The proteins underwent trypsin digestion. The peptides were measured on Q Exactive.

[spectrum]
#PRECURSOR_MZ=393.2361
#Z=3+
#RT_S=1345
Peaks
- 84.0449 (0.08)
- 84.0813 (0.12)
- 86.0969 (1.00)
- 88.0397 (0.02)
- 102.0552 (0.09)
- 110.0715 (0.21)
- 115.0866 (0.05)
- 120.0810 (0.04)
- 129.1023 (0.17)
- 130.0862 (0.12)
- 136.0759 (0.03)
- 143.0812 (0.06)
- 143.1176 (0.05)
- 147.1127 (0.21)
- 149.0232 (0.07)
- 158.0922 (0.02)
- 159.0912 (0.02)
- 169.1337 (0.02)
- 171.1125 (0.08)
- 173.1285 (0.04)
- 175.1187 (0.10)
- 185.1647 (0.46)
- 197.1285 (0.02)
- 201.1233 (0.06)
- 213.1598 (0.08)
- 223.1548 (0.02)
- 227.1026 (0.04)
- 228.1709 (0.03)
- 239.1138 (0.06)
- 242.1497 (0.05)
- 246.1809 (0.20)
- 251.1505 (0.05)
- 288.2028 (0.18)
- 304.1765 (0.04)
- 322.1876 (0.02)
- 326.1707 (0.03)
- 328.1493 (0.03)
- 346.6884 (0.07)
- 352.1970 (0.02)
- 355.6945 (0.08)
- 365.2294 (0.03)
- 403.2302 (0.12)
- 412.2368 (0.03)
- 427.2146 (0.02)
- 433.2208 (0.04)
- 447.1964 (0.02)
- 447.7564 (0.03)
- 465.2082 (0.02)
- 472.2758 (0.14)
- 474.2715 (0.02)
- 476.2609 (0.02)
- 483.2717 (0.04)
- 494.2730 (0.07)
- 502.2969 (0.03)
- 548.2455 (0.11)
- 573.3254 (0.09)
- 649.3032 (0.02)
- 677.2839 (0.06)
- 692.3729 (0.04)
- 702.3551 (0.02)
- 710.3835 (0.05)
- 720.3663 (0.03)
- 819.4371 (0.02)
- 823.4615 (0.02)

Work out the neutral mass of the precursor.
Subtract 1.00728 from the m/z and multiply the result by 3: 1176.686 Da.

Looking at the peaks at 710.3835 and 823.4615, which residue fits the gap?
With a residue mass of 113.0841, leucine or isoleucine (L/I) matches the gap of 113.0780.

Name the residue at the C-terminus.
That is lysine (K).

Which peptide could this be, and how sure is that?
LVAALHTPEVK (99%)

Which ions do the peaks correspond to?
immonium L/I 86.0969
a2 185.1647
immonium H 110.0715
y1 147.1127
y2 246.1809
y1-H2O 129.1023
y4 472.2758
y7-H2O^2 403.2302
immonium K-NH3 84.0813
y1-NH3 130.0862
immonium E 102.0552
y5 573.3254
b2 213.1598
VA internal 171.1125
y6^2 355.6945
immonium E-H2O 84.0449
y6-H2O^2 346.6884
HT internal 239.1138
AA internal 143.0812
VA-CO internal 143.1176
AA-CO internal 115.0866
y6 710.3835
LH internal 251.1505
VAA internal 242.1497
y9^2 483.2717
PE internal 227.1026
y6-H2O 692.3729
PEV internal 326.1707
y2-H2O 228.1709
y7^2 412.2368
TPE internal 328.1493
y8^2 447.7564
y9-H2O^2 474.2715
HTPE internal 465.2082
ALH internal 322.1876
y7 823.4615
LHT internal 352.1970
LH-CO internal 223.1548

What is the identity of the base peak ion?
m/z 86.0969 is identified as immonium L/I, representing the immonium ion of leucine or isoleucine.

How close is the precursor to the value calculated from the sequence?
Error in ppm: -0.2 (calculated m/z 393.2362).

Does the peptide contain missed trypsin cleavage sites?
It has none.

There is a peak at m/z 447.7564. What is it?
m/z 447.7564 is assigned as y8^2, that is, the last 8 residues (ALHTPEVK), charge 2+.